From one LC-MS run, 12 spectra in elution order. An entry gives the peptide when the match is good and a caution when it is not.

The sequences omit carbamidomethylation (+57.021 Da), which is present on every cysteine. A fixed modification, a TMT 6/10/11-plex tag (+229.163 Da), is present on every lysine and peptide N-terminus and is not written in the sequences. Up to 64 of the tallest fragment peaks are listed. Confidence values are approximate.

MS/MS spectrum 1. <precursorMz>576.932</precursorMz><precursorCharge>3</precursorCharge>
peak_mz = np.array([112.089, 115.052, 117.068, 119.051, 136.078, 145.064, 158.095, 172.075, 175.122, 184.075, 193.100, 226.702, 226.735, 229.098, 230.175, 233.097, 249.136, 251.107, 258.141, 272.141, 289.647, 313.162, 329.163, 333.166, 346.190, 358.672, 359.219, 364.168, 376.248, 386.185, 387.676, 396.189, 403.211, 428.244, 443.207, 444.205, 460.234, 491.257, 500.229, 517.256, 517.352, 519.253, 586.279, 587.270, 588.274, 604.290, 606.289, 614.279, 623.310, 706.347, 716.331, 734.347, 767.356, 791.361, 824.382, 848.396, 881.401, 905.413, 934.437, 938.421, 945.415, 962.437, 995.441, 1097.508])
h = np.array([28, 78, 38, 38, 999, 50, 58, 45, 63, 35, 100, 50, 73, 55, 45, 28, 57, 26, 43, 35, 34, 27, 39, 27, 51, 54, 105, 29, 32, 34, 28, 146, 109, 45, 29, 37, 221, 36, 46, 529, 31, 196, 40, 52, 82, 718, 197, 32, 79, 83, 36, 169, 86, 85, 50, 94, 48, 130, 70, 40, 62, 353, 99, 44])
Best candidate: ECSQGGGGYSGGGGGGR
Certainty: 99%
Other candidates: none
Formula: C64[13C]4H106N23[15N]O27S; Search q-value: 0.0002
Interpreted peaks: Imm-R-17 (112.089); int GG (115.052); int SG-28 (117.068); Imm-Y (136.078); int SG (145.064); y1-17 (158.095); int GGG (172.075); y1 (175.122); int GGGG (229.098); intact tag (230.175); int YS-18 (233.097); int YS (251.107); y3-17 (272.141); y4-17 (329.163); y4 (346.190); b1 (359.219); y5-17 (386.185); y5 (403.211); y6-17 (443.207); y6 (460.234); a2 (491.257); y7-17 (500.229); y7 (517.256); b2 (519.253); y8-18 (586.279); b3-18 (588.274); y8 (604.290); b3 (606.289); a4 (706.347); b4-18 (716.331); b4 (734.347); y9 (767.356); b5 (791.361); y10 (824.382); b6 (848.396); y11 (881.401); b7 (905.413); a8 (934.437); y12 (938.421); b8-17 (945.415); b8 (962.437); y13 (995.441)

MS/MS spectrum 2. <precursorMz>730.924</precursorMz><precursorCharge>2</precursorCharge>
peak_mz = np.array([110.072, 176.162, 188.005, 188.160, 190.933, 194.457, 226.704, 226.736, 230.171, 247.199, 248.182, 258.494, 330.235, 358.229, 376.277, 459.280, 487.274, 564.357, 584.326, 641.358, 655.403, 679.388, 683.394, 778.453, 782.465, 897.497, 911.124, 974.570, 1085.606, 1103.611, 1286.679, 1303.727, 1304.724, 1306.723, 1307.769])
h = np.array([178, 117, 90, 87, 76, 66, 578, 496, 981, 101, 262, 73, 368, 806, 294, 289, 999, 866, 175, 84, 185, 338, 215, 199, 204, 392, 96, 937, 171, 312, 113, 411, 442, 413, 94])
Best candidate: QEPVVDSTK
Certainty: 90%
Other candidates: none
Formula: C58[13C]8H111N13[15N]2O21; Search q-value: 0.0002
Interpreted peaks: intact tag (230.171); a1 (330.235); b1 (358.229); y1 (376.277); a2 (459.280); b2 (487.274); y3 (564.357); b3 (584.326); a4 (655.403); y4 (679.388); b4 (683.394); y5 (778.453); b5 (782.465); b6 (897.497); y7 (974.570); y8 (1103.611)

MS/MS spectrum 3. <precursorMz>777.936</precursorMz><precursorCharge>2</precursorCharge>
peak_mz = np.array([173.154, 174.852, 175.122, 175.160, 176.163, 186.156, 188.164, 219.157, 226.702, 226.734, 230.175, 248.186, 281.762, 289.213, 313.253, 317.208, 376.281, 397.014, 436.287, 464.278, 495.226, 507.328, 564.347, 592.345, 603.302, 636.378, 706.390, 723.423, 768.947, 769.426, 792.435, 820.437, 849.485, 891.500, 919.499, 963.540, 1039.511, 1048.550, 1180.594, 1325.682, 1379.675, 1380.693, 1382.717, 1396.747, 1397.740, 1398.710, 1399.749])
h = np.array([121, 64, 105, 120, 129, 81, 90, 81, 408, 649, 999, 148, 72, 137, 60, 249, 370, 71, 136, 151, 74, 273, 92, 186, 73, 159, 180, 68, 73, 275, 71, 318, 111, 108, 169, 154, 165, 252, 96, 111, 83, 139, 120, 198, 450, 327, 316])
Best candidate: SFQNNVEMK
Certainty: 99%
Other candidates: none
Formula: C62[13C]8H113N15[15N]2O20S; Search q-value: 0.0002
Interpreted peaks: intact tag (230.175); a1 (289.213); b1 (317.208); y1 (376.281); a2 (436.287); b2 (464.278); y2 (507.328); a3 (564.347); b3 (592.345); y3 (636.378); b4 (706.390); p-18^2+ (768.947); p-17^2+ (769.426); a5 (792.435); b5 (820.437); y5 (849.485); a6 (891.500); b6 (919.499); y6 (963.540); b7 (1048.550)

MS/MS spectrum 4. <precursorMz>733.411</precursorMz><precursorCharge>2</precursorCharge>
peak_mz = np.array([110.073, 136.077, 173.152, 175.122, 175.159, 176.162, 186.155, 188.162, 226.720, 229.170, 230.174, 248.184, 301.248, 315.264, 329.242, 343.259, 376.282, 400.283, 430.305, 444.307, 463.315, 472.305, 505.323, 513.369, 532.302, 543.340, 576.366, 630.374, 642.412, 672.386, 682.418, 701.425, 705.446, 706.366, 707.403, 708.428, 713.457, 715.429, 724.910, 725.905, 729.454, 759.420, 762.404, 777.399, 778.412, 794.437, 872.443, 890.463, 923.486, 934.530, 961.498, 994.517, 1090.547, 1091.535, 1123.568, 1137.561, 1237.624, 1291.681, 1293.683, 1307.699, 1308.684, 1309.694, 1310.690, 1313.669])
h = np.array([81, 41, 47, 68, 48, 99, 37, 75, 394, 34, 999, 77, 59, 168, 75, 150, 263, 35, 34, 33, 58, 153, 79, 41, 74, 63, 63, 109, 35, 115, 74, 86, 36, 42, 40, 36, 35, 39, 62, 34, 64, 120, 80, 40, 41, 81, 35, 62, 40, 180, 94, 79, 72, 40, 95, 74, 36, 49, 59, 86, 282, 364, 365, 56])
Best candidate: IEAESMAEK
Certainty: 99%
Other candidates: none
Formula: C57[13C]8H110N12[15N]2O21S; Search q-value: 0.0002
Interpreted peaks: intact tag (230.174); a1 (315.264); b1 (343.259); y1 (376.282); a2 (444.307); b2 (472.305); y2 (505.323); b3 (543.340); y3 (576.366); b4 (672.386); y4 (707.403); b5 (759.420); y5 (794.437); b6-18 (872.443); b6 (890.463); y6 (923.486); b7 (961.498); y7 (994.517); b8 (1090.547); b8 13C (1091.535); y8 (1123.568)

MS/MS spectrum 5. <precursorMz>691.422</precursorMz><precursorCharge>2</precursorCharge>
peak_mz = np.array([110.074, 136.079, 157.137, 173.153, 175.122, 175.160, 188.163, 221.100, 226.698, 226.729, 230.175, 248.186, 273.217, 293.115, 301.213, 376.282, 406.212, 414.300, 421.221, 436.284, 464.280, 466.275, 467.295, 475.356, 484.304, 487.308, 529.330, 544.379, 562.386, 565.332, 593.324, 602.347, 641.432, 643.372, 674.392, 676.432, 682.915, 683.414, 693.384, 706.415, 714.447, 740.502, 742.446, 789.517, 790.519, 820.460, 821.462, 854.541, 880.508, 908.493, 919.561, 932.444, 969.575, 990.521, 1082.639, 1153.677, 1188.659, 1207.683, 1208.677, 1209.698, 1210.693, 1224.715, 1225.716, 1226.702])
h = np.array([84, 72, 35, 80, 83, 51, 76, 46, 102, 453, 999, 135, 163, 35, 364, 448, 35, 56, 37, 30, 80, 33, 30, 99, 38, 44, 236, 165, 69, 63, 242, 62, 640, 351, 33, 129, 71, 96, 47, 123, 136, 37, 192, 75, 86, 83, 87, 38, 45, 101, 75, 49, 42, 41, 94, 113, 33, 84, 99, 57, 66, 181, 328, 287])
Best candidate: AYELNSVK
Certainty: 50%
Other candidates: AYEINSVK (confidence 50%)
The I/L forms fit the peaks equally well.
Interpreted peaks (first sequence): Imm-Y (136.079); intact tag (230.175); a1 (273.217); b1 (301.213); y1 (376.282); a2 (436.284); b2 (464.280); y2 (475.356); y3-18 (544.379); y3 (562.386); a3 (565.332); b3 (593.324); y4 (676.432); b4 (706.415); y5 (789.517); b5 (820.460); b5 13C (821.462)

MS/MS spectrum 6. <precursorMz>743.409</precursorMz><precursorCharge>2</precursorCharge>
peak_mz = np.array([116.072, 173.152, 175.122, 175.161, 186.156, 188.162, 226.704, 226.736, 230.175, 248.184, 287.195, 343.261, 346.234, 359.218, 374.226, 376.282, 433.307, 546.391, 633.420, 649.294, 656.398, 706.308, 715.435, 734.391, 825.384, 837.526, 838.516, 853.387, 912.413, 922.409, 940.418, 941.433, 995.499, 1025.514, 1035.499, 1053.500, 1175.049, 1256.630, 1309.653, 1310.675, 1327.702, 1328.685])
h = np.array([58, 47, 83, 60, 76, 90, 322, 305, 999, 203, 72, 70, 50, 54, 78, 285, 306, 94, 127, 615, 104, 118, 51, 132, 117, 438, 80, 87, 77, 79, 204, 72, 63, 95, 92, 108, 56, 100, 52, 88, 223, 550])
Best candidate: GSCDGFSIGK
Certainty: 99%
Other candidates: none
Formula: C58[13C]8H106N14[15N]2O20S; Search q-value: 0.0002
Interpreted peaks: intact tag (230.175); b1 (287.195); a2 (346.234); b2 (374.226); y1 (376.282); y2 (433.307); y3 (546.391); y4 (633.420); b4 (649.294); b5 (706.308); p-18^2+ (734.391); a6 (825.384); y6 (837.526); y6 13C (838.516); b6 (853.387); a7 (912.413); b7-18 (922.409); b7 (940.418); b7 13C (941.433); a8 (1025.514); b8-18 (1035.499); b8 (1053.500)

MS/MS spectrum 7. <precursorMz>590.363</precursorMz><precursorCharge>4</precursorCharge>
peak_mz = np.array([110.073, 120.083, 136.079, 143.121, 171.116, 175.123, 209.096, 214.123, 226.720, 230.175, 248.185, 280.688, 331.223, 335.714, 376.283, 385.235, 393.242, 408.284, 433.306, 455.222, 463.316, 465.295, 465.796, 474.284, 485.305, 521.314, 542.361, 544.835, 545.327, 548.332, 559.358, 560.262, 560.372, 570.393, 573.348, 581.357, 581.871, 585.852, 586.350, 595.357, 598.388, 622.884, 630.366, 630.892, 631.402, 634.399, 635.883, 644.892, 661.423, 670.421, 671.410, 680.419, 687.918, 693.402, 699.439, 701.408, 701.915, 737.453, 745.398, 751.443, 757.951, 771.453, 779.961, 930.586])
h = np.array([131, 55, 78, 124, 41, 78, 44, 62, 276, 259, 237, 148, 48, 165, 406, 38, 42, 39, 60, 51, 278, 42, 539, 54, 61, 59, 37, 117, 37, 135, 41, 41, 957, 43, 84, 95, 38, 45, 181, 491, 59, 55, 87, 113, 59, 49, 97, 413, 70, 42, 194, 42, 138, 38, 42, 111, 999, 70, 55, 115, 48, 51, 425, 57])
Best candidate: EKVNGTTVNVGIQPSK
Certainty: 90%
Other candidates: none
Formula: C95[13C]12H183N24[15N]3O31; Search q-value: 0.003
Interpreted peaks: intact tag (230.175); y3^2+ (280.688); a1 (331.223); y4-18^2+ (335.714); y1 (376.283); b3^2+ (408.284); y2 (463.316); b4^2+ (465.295); b5-17^2+ (485.305); y3-18 (542.361); y3 (560.372); y9^2+ (585.852); b7-17^2+ (586.350); b8-17^2+ (635.883); y4-18 (670.421); y4-17 (671.410); b2-17 (699.439); b9^2+ (701.408)

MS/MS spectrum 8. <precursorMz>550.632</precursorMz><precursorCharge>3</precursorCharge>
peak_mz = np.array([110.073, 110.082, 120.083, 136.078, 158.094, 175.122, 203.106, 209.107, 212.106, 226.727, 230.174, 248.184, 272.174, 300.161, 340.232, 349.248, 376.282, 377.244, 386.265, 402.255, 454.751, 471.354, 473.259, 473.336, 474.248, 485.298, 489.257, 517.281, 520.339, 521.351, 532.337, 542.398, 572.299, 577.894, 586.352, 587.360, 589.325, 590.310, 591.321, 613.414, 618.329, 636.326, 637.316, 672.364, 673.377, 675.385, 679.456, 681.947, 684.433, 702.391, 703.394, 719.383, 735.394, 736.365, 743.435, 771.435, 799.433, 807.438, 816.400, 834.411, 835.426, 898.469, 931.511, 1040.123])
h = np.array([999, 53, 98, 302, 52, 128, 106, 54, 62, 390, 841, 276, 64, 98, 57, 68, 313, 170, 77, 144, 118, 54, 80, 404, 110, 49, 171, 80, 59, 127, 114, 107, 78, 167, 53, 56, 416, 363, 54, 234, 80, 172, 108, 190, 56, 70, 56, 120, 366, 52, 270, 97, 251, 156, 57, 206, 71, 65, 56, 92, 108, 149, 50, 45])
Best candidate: GSDTLLDTTDAVGR
Certainty: 99%
Other candidates: none
Formula: C65[13C]4H117N18[15N]O27; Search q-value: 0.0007
Interpreted peaks: y1-17 (158.094); y1 (175.122); intact tag (230.174); y4 (402.255); y9^2+ (474.248); b3 (489.257); y5 (517.281); b4-18 (572.299); b4 (590.310); b4 13C (591.321); y6 (618.329); b5 (703.394); y7 (719.383); y8-18 (816.400); y8 (834.411); b7 (931.511)
Probably mixed in: FPDM(+15.99)VHALKPNPK (4+, m/z 550.08): y1 (376.282); y2 (473.336); b3 (589.325); y4 (684.433); b4 (736.365); b5 (835.426)

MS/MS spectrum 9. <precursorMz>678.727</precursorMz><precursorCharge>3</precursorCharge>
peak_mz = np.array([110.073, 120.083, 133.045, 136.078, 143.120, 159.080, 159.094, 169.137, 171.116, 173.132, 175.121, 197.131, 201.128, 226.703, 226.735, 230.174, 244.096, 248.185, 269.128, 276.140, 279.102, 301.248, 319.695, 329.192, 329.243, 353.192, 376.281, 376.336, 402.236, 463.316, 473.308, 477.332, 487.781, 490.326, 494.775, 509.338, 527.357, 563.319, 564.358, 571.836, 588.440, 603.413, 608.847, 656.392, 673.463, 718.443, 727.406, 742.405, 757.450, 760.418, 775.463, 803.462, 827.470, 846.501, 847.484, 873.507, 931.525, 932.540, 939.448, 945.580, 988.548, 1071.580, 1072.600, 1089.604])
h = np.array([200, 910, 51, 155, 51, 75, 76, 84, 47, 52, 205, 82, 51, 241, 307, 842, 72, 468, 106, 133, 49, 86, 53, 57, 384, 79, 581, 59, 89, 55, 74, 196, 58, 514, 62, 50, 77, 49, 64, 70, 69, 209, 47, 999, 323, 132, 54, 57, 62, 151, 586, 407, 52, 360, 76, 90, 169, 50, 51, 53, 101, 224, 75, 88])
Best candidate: VPTEFQGTVAGDINK
Certainty: 99%
Other candidates: none
Formula: C85[13C]8H150N20[15N]2O28; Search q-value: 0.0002
Interpreted peaks: Imm-F (120.083); int VA-28 (143.120); int GT (159.080); int VA (171.116); int TV-28 (173.132); int TV (201.128); intact tag (230.174); int AGD (244.096); int FQ (276.140); a1 (301.248); int GTVA (329.192); b1 (329.243); y1 (376.281); y2 (490.326); b3-18 (509.338); y3 (603.413); b4 (656.392); y4 (718.443); y5-18 (757.450); y5 (775.463); b5 (803.462); y6 (846.501); b6 (931.525); b6 13C (932.540); y7 (945.580); b7 (988.548); b8-18 (1071.580); b8-18 13C (1072.600); b8 (1089.604)

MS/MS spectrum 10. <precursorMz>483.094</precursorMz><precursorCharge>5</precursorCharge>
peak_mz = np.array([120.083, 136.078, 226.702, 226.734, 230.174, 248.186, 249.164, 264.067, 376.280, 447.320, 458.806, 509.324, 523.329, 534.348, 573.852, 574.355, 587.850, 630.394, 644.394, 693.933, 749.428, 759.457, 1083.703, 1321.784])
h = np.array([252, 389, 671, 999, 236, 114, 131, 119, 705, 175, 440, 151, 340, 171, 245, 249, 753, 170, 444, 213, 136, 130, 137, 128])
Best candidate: KLTDEEIVYISQSAK
Certainty: 99%
Other candidates: none
Formula: C100[13C]12H186N21[15N]3O33; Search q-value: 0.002
Interpreted peaks: Imm-Y (136.078); intact tag (230.174); y1 (376.280); y2 (447.320); b4^2+ (458.806); b5^2+ (523.329); y3 (534.348); b6^2+ (587.850); b7^2+ (644.394); b8^2+ (693.933)

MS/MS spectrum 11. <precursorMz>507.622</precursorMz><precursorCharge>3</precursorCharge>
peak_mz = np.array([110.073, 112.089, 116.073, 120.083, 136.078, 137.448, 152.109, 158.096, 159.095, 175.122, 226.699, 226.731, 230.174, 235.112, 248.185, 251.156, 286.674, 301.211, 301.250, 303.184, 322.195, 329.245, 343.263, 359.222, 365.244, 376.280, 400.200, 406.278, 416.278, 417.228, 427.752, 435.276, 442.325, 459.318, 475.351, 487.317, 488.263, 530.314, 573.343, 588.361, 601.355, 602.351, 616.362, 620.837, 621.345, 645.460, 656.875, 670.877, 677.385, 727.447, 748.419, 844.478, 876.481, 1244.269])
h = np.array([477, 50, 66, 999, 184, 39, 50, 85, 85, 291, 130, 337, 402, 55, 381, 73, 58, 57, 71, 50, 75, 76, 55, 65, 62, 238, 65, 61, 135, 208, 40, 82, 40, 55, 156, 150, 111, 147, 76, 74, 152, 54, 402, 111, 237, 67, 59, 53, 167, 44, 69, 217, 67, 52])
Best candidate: VSAELDFLNQR
Certainty: 99%
Other candidates: none
Formula: C64[13C]4H110N17[15N]O21; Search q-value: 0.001
Interpreted peaks: Imm-R-17 (112.089); Imm-F (120.083); y1-17 (158.096); y1 (175.122); intact tag (230.174); a1 (301.250); y2 (303.184); b1 (329.245); y3-17 (400.200); b2 (416.278); y3 (417.228); a3 (459.318); b3 (487.317); y4 (530.314); a4 (588.361); b4 (616.362); y5 (677.385); b6 (844.478)
Probably mixed in: EEIFQAVVK (3+, m/z 507.65): y1 (376.280); y2 (475.351); b2 (488.263); b3 (601.355); y4 (645.460); b4 (748.419); b5 (876.481)

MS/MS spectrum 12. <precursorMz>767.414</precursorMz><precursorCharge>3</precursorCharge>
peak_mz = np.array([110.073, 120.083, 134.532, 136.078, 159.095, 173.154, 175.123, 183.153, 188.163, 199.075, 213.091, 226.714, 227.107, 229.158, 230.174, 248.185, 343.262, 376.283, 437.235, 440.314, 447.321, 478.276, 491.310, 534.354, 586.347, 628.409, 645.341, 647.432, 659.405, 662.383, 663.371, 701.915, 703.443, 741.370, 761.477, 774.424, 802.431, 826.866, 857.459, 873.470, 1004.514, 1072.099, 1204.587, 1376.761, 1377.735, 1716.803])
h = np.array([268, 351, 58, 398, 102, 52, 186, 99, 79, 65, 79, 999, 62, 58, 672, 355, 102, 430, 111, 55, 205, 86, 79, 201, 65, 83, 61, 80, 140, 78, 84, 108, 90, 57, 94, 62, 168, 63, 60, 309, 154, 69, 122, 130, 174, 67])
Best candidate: NELSEAMAEYTANLSAK
Certainty: 99%
Other candidates: none
Formula: C93[13C]8H164N22[15N]2O34S; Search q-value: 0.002
Interpreted peaks: Imm-Y (136.078); intact tag (230.174); y1 (376.283); y2 (447.321); y3 (534.354); b3 (586.347); y4 (647.432); y5 (761.477); a5 (774.424); b5 (802.431); b6 (873.470); b7 (1004.514); b9 (1204.587)

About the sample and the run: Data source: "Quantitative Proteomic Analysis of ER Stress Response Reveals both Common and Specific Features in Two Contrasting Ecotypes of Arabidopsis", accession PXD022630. Sample origin: Arabidopsis thaliana. Recorded for this sample: material: whole seedlings. The digesting enzyme was trypsin. Instrument: Q Exactive; fragmentation: HCD.